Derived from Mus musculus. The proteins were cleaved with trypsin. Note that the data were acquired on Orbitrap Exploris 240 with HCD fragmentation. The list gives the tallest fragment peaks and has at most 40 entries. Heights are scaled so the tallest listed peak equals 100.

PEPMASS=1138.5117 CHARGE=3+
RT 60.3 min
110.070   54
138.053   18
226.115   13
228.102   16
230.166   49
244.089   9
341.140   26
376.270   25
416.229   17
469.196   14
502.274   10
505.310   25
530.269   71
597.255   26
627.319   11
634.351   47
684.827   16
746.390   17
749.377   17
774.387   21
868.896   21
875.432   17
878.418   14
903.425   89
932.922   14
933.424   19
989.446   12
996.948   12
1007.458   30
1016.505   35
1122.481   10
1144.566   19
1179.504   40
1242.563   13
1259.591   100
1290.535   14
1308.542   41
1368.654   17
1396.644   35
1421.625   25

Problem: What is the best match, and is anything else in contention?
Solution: [TMT6plex]-GENPFEIQDHPQDQQIEGDEEDEEK[TMT6plex]
Reliability: 99%

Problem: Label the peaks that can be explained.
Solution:
  110.070 immonium H
  226.115 internal PQ
  230.166 cleaved tag
  244.089 internal EN
  341.140 internal ENP
  376.270 y(1)+
  416.229 b(2)+
  469.196 internal PQDQ
  502.274 a(3)+
  505.310 y(2)+
  530.269 b(3)+
  597.255 internal PQDQQ
  627.319 b(4)+
  634.351 y(3)+
  746.390 a(5)+
  749.377 y(4)+
  774.387 b(5)+
  868.896 b(13)++
  875.432 a(6)+
  878.418 y(5)+
  903.425 b(6)+
  932.922 b(14)++
  933.424 b(14)++ M+1
  989.446 y(6)-H2O+
  996.948 b(15)++
  1007.458 y(6)+
  1016.505 b(7)+
  1122.481 y(7)+
  1144.566 b(8)+
  1179.504 y(8)+
  1242.563 b(9)-NH3+
  1259.591 b(9)+
  1290.535 y(9)-H2O+
  1308.542 y(9)+
  1368.654 a(10)+
  1396.644 b(10)+
  1421.625 y(10)+

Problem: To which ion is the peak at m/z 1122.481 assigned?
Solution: Ion: y(7)+. m/z: 1122.481. Corresponds to the last 7 residues (DEEDEEK), charge 1+.

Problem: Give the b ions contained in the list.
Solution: b2, b3, b4, b5, b6, b7, b8, b9, b10, b13, b14 and b15.

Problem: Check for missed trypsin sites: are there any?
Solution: Missed cleavages: none.